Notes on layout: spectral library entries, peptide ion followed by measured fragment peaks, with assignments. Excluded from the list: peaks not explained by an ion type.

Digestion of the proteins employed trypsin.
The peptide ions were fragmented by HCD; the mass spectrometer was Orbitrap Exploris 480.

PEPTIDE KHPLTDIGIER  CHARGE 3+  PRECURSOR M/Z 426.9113
102.055 5 E immonium
110.071 14 H immonium
143.118 7 internal IG-CO
171.114 3 internal IG
175.119 11 y1
183.149 11 internal PL-CO
211.145 6 internal PL
217.082 4 internal TD
249.133 4 b2-NH3
266.160 11 b2
287.135 4 y2-NH3
304.163 15 y2
346.689 11 b6^2+
417.246 16 y3
456.251 4 y4-H2O
457.236 3 y4-NH3
474.268 100 y4
476.298 4 b4
587.352 18 y5
674.359 5 b6-H2O
692.374 27 b6
702.384 16 y6
803.428 7 y7
Reliability: very high

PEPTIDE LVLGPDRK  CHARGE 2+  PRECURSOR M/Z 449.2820
129.103 3 y1-H2O
171.115 2 internal LG
185.166 68 a2
213.161 35 b2
258.152 7 y4^2+
286.663 6 y5^2+
303.216 6 y2
326.246 1 b3
343.205 22 y6^2+
392.740 8 y7^2+
497.290 1 y4-H2O
498.272 1 y4-NH3
515.296 15 y4
554.305 2 y5-H2O
555.297 2 y5-NH3
572.318 54 y5
685.403 100 y6
784.472 8 y7
Reliability: very high

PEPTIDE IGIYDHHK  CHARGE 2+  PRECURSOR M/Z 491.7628
101.108 2 K immonium
110.072 12 H immonium
129.103 8 y1-H2O
130.087 5 y1-NH3
136.076 14 Y immonium
143.119 31 a2
147.113 11 y1
171.114 27 b2
266.162 13 y2-H2O
275.127 12 internal HH
284.170 25 y2
341.160 8 y5-H2O^2+
350.165 9 y5^2+
390.156 4 internal DHH
397.702 8 y6-H2O^2+
403.222 4 y3-H2O
406.708 13 y6^2+
416.160 7 internal YDH
421.232 33 y3
426.214 21 y7-H2O^2+
435.219 32 y7^2+
482.756 12 p-H2O^2+
518.250 5 y4-H2O
536.261 22 y4
553.217 12 internal YDHH
681.314 24 y5-H2O
699.325 85 y5
794.401 6 y6-H2O
808.411 3 a7
812.409 21 y6
836.410 4 b7
851.420 19 y7-H2O
869.431 100 y7
Reliability: very high

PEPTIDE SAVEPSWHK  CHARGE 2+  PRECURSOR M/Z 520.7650
102.056 3 E immonium
110.072 10 H immonium
129.103 16 y1-H2O
130.087 5 y1-NH3
131.082 32 a2
143.119 5 internal AV-CO
147.113 9 y1
159.077 39 b2
159.092 2 W immonium
171.114 4 internal AV
201.125 15 internal VE-CO
229.120 19 internal VE
240.136 3 b3-H2O
258.146 24 b3
266.163 6 y2-H2O
284.174 15 y2
318.668 2 y5-H2O^2+
324.149 3 internal WH
327.674 12 y5^2+
359.194 3 a4
383.189 13 y6-H2O^2+
387.191 5 b4
441.726 4 y7^2+
470.253 7 y3
508.232 10 internal PSWH
557.286 7 y4
636.331 9 y5-H2O
654.339 100 y5
765.372 27 y6-H2O
783.384 22 y6
882.453 22 y7
Reliability: very high